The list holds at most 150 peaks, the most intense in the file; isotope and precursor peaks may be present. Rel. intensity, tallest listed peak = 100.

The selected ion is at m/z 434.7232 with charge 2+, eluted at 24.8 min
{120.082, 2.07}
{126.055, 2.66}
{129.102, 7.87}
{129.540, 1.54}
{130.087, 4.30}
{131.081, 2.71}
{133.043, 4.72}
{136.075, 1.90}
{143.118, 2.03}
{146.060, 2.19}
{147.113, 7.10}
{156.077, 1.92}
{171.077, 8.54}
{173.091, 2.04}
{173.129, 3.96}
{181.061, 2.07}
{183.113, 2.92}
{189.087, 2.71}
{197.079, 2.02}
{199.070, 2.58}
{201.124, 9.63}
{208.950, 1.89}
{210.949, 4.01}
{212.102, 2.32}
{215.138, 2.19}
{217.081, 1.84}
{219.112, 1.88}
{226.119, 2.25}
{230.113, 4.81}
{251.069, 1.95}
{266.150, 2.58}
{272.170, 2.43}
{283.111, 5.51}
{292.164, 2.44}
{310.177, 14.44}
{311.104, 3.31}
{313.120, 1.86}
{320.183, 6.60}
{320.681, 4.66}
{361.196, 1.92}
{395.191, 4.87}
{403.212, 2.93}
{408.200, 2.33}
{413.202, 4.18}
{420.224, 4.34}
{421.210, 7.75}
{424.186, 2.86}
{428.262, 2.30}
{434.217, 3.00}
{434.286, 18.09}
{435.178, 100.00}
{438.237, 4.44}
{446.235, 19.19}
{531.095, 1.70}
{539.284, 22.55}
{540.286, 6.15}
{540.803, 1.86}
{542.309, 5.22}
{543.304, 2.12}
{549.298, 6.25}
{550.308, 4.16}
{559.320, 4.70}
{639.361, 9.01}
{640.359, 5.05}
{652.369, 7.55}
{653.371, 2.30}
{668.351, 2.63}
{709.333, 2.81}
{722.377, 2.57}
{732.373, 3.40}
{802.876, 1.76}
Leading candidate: ESLTQYK
Posterior probability: 0.99
Other candidates: none
PTMs: none; Chemical formula: C38H61N9O14; Monoisotopic mass: 867.4338 Da; Precursor error: -2.2 ppm; Explained intensity: 26%; Cleavages seen: 5 of 6; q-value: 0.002; Species: Aspergillus oryzae
Labelled peaks: 147.113: y1+, 310.177: y2+, 438.237: y3+, 539.284: y4+, 652.369: y5+, 217.081: b2+, 129.102: y1-H2O+, 130.087: y1-NH3+, 292.164: y2-H2O+, 420.224: y3-H2O+, 421.210: y3-NH3+, 722.377: y6-NH3+, 361.196: y6-H2O++, 199.070: b2-H2O+, 413.202: b4-H2O+, 189.087: a2+, 136.075: Y immonium, 540.286: y4+ M+1, 653.371: y5+ M+1

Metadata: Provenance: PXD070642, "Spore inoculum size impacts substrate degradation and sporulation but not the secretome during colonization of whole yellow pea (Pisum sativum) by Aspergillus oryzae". Organisms in this study: Lathyrus oleraceus and Aspergillus oryzae RIB40. The study asks how spore inoculum size affects solid-state fermentation of whole yellow pea by Aspergillus oryzae, grown for 7 days. Aqueous extracts of colonized peas from different inoculum sizes were compared by secretome proteomics, alongside enzyme assays, colonization, biomass loss and sporulation. The sample: material: aqueous extract of colonized pea; time: 7 days; medium: whole yellow pea (solid-state fermentation). The proteins had been digested by trypsin. The mass spectrometer was Orbitrap Exploris 480.